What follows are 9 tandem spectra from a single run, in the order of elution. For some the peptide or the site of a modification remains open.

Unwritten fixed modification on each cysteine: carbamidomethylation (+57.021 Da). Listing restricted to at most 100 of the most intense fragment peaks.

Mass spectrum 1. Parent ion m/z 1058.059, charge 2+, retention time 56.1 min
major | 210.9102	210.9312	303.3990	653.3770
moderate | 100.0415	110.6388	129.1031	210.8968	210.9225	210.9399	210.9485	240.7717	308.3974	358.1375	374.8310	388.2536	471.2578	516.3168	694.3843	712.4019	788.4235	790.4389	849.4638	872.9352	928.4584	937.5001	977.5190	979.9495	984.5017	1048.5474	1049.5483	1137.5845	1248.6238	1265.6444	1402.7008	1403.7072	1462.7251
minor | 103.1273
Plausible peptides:
1. LKNDQIHQAEFHHQQIK as its M+1 isotope - 0.99
PTMs: none
Theoretical neutral mass: 2113.0817 Da
Matched intensity: 46%
Backbone bonds with an ion: 11 of 16
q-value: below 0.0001
Fragment ions:
- 388.2536: y3+
- 516.3168: y4+
- 653.3770: y5+
- 790.4389: y6+
- 937.5001: y7+
- 1137.5845: y9+
- 1265.6444: y10+
- 1402.7008: y11+
- 471.2578: b4+
- 712.4019: b6+
- 849.4638: b7+
- 977.5190: b8+
- 1048.5474: b9+
- 984.5017: b16++
- 129.1031: y1-H2O+
- 1248.6238: y10-NH3+
- 928.4584: y15-NH3++
- 694.3843: b6-H2O+
- 358.1375: internal NDQ
- 1049.5483: b9+ iso1
- 1403.7072: y11+ iso1

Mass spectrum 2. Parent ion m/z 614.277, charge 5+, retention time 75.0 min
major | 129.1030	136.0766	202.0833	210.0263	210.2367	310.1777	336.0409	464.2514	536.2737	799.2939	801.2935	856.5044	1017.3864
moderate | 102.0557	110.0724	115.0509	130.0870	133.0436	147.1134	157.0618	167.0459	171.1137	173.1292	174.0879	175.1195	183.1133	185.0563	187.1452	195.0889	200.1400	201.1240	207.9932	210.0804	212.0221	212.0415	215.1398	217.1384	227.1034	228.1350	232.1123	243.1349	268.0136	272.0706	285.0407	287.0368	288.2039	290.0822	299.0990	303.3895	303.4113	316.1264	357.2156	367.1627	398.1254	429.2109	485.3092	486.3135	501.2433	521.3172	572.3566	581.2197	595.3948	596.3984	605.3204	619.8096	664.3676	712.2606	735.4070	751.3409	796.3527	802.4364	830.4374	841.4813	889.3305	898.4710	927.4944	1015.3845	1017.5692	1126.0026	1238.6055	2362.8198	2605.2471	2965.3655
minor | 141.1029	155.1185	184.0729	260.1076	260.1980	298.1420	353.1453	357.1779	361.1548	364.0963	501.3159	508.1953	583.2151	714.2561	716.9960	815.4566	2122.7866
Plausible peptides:
1. SNNLECVTVCHM[Oxidation]HTEGPGEYAKPEYK as its M+1 isotope - 0.90
PTMs: oxidation on M12
Theoretical neutral mass: 3065.3317 Da
Matched intensity: 24%
Backbone bonds with an ion: 11 of 25
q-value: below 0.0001
Fragment ions:
- 147.1134: y1+
- 310.1777: y2+
- 536.2737: y4+
- 664.3676: y5+
- 735.4070: y6+
- 898.4710: y7+
- 1238.6055: y11+
- 619.8096: y11++
- 716.9960: y18+++
- 202.0833: b2+
- 316.1264: b3+
- 429.2109: b4+
- 129.1030: y1-H2O+
- 130.0870: y1-NH3+
- 184.0729: b2-H2O+
- 185.0563: b2-NH3+
- 299.0990: b3-NH3+
- 174.0879: a2+
- 102.0557: imm. E
- 110.0724: imm. H
- 133.0436: imm. C(cam)
- 136.0766: imm. Y

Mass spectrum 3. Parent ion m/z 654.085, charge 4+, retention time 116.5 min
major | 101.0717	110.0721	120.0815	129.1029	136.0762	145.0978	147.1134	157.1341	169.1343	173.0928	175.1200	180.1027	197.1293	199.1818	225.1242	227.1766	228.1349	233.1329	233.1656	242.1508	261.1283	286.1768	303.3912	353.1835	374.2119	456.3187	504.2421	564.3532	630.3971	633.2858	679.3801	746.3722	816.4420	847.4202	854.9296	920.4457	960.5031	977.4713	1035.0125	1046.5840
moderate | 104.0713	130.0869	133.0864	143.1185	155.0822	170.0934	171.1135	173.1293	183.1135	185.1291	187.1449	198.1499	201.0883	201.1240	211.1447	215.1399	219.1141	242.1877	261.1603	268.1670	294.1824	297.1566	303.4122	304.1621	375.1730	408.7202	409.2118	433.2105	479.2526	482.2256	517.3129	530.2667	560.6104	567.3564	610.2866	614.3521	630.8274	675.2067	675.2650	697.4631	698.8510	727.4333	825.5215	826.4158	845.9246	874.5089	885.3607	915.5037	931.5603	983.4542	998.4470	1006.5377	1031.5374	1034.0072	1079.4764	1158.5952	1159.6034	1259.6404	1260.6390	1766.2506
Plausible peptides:
1. TAILM[Oxidation]LNMGGPTHTDQVHDYLLR as its M+1 isotope - 0.99
PTMs: oxidation on M5
Theoretical neutral mass: 2611.2887 Da
Matched intensity: 32%
Backbone bonds with an ion: 15 of 22
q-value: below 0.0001
Fragment ions:
- 175.1200: y1+
- 564.3532: y4+
- 679.3801: y5+
- 816.4420: y6+
- 408.7202: y6++
- 915.5037: y7+
- 1158.5952: y9+
- 1259.6404: y10+
- 698.8510: y11++
- 826.4158: y14++
- 854.9296: y15++
- 920.4457: y16++
- 977.4713: y17++
- 1034.0072: y18++
- 173.0928: b2+
- 286.1768: b3+
- 845.9246: y15-H2O++
- 155.0822: b2-H2O+
- 268.1670: b3-H2O+
- 145.0978: a2+
- 374.2119: internal ILM[Oxidation]
- 375.1730: internal M[Oxidation]LN
- 101.0717: imm. Q
- 110.0721: imm. H
- 136.0762: imm. Y
- 1159.6034: y9+ iso1
- 1260.6390: y10+ iso1

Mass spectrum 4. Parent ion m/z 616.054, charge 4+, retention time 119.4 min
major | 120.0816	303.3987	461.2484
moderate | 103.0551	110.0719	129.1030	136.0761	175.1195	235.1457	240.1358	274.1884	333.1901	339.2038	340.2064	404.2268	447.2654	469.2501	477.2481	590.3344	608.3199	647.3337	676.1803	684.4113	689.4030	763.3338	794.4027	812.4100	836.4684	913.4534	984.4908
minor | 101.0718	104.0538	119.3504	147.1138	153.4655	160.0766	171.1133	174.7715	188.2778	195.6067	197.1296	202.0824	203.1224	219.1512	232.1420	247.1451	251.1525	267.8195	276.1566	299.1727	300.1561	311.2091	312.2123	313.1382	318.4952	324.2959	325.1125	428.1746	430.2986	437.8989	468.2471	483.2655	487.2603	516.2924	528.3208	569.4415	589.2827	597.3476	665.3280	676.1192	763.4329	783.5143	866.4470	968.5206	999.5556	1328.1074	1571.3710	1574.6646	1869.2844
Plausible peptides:
1. KYNALVFVDECHATGFFGATGR as its M+1 isotope - 0.99
PTMs: only the fixed ones
Theoretical neutral mass: 2459.1692 Da
Matched intensity: 54%
Backbone bonds with an ion: 14 of 21
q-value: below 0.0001
Fragment ions:
- 175.1195: y1+
- 232.1420: y2+
- 333.1901: y3+
- 404.2268: y4+
- 461.2484: y5+
- 608.3199: y6+
- 812.4100: y8+
- 913.4534: y9+
- 984.4908: y10+
- 763.3338: y14++
- 477.2481: b4+
- 590.3344: b5+
- 689.4030: b6+
- 836.4684: b7+
- 794.4027: y8-H2O+
- 219.1512: internal VF-CO
- 247.1451: internal VF
- 299.1727: internal NAL
- 110.0719: imm. H
- 120.0816: imm. F
- 136.0761: imm. Y

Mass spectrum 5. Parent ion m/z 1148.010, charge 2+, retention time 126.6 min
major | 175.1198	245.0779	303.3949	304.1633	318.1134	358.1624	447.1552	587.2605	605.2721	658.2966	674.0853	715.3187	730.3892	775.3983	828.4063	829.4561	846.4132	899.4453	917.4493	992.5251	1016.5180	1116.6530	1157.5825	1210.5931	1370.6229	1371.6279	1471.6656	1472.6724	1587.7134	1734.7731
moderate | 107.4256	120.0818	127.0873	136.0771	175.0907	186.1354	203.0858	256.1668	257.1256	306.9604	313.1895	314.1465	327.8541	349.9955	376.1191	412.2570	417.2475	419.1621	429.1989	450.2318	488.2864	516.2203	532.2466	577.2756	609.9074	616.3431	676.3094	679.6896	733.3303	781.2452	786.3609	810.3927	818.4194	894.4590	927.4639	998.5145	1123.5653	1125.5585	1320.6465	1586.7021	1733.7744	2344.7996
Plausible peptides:
1. AMDEIFDTCSMYVNQAIER as its M+2 isotope - 0.99
PTMs: only the fixed ones
Theoretical neutral mass: 2291.9861 Da
Matched intensity: 45%
Backbone bonds with an ion: 17 of 18
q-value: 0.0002
Fragment ions:
- 175.1198: y1+
- 304.1633: y2+
- 417.2475: y3+
- 488.2864: y4+
- 616.3431: y5+
- 730.3892: y6+
- 829.4561: y7+
- 992.5251: y8+
- 1123.5653: y9+
- 1210.5931: y10+
- 1370.6229: y11+
- 1471.6656: y12+
- 1586.7021: y13+
- 1733.7744: y14+
- 203.0858: b2+
- 318.1134: b3+
- 447.1552: b4+
- 175.0907: a2+
- 419.1621: a4+
- 313.1895: internal QAI
- 314.1465: internal NQA
- 358.1624: internal DEI
- 376.1191: internal MDE
- 120.0818: imm. F
- 136.0771: imm. Y
- 1371.6279: y11+ iso1
- 1472.6724: y12+ iso1
- 1587.7134: y13+ iso1
- 1734.7731: y14+ iso1

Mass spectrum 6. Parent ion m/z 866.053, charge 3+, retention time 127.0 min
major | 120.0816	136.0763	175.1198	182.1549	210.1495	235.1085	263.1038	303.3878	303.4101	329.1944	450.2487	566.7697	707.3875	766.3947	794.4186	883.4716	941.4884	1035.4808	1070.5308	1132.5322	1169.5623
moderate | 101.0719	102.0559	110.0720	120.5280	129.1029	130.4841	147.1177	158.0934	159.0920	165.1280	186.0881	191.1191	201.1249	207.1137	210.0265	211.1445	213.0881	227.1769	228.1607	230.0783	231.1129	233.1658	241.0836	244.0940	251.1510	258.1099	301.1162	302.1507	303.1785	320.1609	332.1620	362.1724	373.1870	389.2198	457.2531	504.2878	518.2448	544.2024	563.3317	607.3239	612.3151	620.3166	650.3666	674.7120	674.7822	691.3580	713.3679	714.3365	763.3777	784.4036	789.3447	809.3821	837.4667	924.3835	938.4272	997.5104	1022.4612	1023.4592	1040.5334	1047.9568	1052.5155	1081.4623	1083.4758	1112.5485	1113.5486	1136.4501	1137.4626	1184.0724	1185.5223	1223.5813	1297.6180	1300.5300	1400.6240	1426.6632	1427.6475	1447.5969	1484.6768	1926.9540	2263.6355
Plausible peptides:
1. FLQM[Oxidation]SSDDPDYFPPESDEFGVR as its M+2 isotope - 0.80
2. FLQMSSDDP[Oxidation]DYFPPESDEFGVR as its M+2 isotope - 0.05
Fragment ions (best match):
- 175.1198: y1+
- 607.3239: y5+
- 809.3821: y7+
- 938.4272: y8+
- 1035.4808: y9+
- 518.2448: y9++
- 1132.5322: y10+
- 566.7697: y10++
- 389.2198: b3+
- 158.0934: y1-NH3+
- 233.1658: a2+
- 101.0719: imm. Q
- 102.0559: imm. E
- 120.0816: imm. F
- 136.0763: imm. Y

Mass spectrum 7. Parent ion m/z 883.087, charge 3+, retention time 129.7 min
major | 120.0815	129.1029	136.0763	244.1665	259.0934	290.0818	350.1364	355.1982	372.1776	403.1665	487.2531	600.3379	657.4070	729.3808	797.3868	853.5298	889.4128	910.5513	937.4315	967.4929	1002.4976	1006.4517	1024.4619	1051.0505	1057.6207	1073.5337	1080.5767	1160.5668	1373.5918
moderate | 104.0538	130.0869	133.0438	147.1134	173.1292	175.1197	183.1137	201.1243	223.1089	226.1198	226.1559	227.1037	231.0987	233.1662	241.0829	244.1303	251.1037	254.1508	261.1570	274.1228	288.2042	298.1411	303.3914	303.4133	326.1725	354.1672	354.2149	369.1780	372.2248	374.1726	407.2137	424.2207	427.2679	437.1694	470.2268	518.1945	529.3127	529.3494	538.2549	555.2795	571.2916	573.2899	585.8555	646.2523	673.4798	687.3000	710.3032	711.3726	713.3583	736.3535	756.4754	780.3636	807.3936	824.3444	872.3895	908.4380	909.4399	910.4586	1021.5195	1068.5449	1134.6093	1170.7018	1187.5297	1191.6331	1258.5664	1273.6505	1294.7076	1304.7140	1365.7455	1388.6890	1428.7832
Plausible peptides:
1. KFMMGDNISYADLSAICEIDQPK as its M+1 isotope - 0.99
PTMs: only the fixed ones
Theoretical neutral mass: 2645.2175 Da
Matched intensity: 57%
Backbone bonds with an ion: 20 of 22
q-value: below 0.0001
Fragment ions:
- 147.1134: y1+
- 244.1665: y2+
- 372.2248: y3+
- 487.2531: y4+
- 244.1303: y4++
- 600.3379: y5+
- 729.3808: y6+
- 889.4128: y7+
- 1002.4976: y8+
- 1073.5337: y9+
- 1160.5668: y10+
- 1273.6505: y11+
- 1388.6890: y12+
- 407.2137: b3+
- 538.2549: b4+
- 298.1411: b5++
- 710.3032: b6+
- 824.3444: b7+
- 937.4315: b8+
- 1024.4619: b9+
- 1187.5297: b10+
- 1258.5664: b11+
- 1373.5918: b12+
- 687.3000: b12++
- 129.1029: y1-H2O+
- 130.0869: y1-NH3+
- 226.1559: y2-H2O+
- 354.2149: y3-H2O+
- 355.1982: y3-NH3+
- 470.2268: y4-NH3+
- 711.3726: y6-H2O+
- 872.3895: y7-NH3+
- 1006.4517: b9-H2O+
- 909.4399: a8+
- 173.1292: internal IS-CO
- 183.1137: internal IS-H2O
- 201.1243: internal IS
- 223.1089: internal SY-CO
- 226.1198: internal QP
- 251.1037: internal SY
- 274.1228: internal IC
- 290.0818: internal CE
- 350.1364: internal YAD
- 403.1665: internal ICE
- 437.1694: internal SYAD
- 518.1945: internal CEID
- 104.0538: imm. M
- 120.0815: imm. F
- 133.0438: imm. C(cam)
- 136.0763: imm. Y

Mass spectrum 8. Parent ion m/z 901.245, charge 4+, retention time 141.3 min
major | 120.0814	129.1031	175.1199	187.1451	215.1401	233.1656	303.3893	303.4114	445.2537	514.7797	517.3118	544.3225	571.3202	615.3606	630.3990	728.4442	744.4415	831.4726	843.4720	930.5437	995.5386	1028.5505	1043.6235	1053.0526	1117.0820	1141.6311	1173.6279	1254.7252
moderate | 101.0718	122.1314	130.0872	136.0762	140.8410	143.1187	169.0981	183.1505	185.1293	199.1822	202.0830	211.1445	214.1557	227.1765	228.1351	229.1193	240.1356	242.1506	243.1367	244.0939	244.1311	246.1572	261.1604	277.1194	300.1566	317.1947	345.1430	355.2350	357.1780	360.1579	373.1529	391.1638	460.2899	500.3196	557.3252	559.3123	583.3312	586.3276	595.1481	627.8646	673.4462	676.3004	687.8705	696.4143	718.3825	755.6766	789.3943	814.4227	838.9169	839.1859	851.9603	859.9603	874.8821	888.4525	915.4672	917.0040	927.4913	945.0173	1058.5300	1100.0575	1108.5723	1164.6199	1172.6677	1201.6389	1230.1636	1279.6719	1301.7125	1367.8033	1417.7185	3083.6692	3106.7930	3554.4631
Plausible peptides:
1. ITTDKPLMQLIIQDTGIGMTKEELVSNLGTIAR as its M+2 isotope - 0.99
PTMs: none
Theoretical neutral mass: 3598.9314 Da
Matched intensity: 61%
Backbone bonds with an ion: 21 of 32
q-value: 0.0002
Fragment ions:
- 175.1199: y1+
- 246.1572: y2+
- 460.2899: y4+
- 517.3118: y5+
- 630.3990: y6+
- 744.4415: y7+
- 831.4726: y8+
- 930.5437: y9+
- 1043.6235: y10+
- 1172.6677: y11+
- 1301.7125: y12+
- 859.9603: y16++
- 945.0173: y18++
- 995.5386: y19++
- 1053.0526: y20++
- 1117.0820: y21++
- 1173.6279: y22++
- 1230.1636: y23++
- 215.1401: b2+
- 559.3123: b5+
- 1028.5505: b9+
- 514.7797: b9++
- 1141.6311: b10+
- 571.3202: b10++
- 1254.7252: b11+
- 627.8646: b11++
- 1367.8033: b12+
- 3083.6692: b28+
- 1108.5723: y21-NH3++
- 1164.6199: y22-H2O++
- 187.1451: a2+
- 183.1505: internal PL-CO
- 185.1293: internal IA
- 199.1822: internal LI-CO
- 202.0830: internal SN
- 211.1445: internal PL
- 214.1557: internal QL-CO
- 227.1765: internal LI
- 228.1351: internal NL
- 242.1506: internal QL
- 243.1367: internal EL
- 244.0939: internal QD
- 244.1311: internal DK
- 345.1430: internal QDT
- 355.2350: internal QLI
- 357.1780: internal IQD
- 583.3312: internal PLMQL
- 696.4143: internal PLMQLI
- 101.0718: imm. Q

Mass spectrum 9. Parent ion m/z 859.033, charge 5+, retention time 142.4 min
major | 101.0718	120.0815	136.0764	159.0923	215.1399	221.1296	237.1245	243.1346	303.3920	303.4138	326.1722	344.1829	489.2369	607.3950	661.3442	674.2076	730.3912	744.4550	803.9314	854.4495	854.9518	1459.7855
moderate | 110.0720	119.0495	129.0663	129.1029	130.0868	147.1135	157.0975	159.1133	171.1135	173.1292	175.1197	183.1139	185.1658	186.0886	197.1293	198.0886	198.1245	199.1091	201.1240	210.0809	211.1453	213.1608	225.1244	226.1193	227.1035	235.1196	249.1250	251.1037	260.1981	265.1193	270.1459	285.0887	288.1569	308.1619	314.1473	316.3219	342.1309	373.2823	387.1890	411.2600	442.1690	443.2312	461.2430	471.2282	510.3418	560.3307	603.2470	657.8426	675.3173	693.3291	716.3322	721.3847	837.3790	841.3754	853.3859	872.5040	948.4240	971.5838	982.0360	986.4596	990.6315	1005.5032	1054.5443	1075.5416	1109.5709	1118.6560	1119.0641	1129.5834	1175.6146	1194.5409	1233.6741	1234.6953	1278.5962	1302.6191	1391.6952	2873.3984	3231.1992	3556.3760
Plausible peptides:
1. ELTYWDTGLDYSLLHYIGQQSVTFPEDFNIHPHLLK as its M+1 isotope - 0.80
Fragment ions:
- 147.1135: y1+
- 260.1981: y2+
- 373.2823: y3+
- 510.3418: y4+
- 607.3950: y5+
- 744.4550: y6+
- 971.5838: y8+
- 1118.6560: y9+
- 1233.6741: y10+
- 1459.7855: y12+
- 730.3912: y12++
- 803.9314: y13++
- 854.4495: y14++
- 243.1346: b2+
- 344.1829: b3+
- 693.3291: b5+
- 1194.5409: b10+
- 129.1029: y1-H2O+
- 130.0868: y1-NH3+
- 721.3847: y12-H2O++
- 225.1244: b2-H2O+
- 326.1722: b3-H2O+
- 489.2369: b4-H2O+
- 675.3173: b5-H2O+
- 215.1399: a2+
- 171.1135: internal GL
- 173.1292: internal SL-CO
- 183.1139: internal SL-H2O
- 186.0886: internal GQ
- 199.1091: internal PE-CO
- 201.1240: internal SL
- 221.1296: internal TF-CO
- 227.1035: internal PE
- 235.1196: internal HP
- 237.1245: internal TY-CO
- 249.1250: internal TF
- 251.1037: internal YS
- 265.1193: internal TY
- 270.1459: internal SVT-H2O
- 288.1569: internal SVT
- 314.1473: internal GQQ
- 342.1309: internal PED
- 387.1890: internal DTGL
- 603.2470: internal PEDFN
- 716.3322: internal PEDFNI
- 101.0718: imm. Q
- 110.0720: imm. H
- 120.0815: imm. F
- 136.0764: imm. Y
- 159.0923: imm. W
- 854.9518: y14++ iso1

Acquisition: Organism(s): Drosophila melanogaster. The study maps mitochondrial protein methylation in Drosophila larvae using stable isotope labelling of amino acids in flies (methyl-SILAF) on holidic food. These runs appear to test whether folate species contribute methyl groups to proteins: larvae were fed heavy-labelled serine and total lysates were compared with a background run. Digestion was done with trypsin. Spectra were acquired by HCD fragmentation.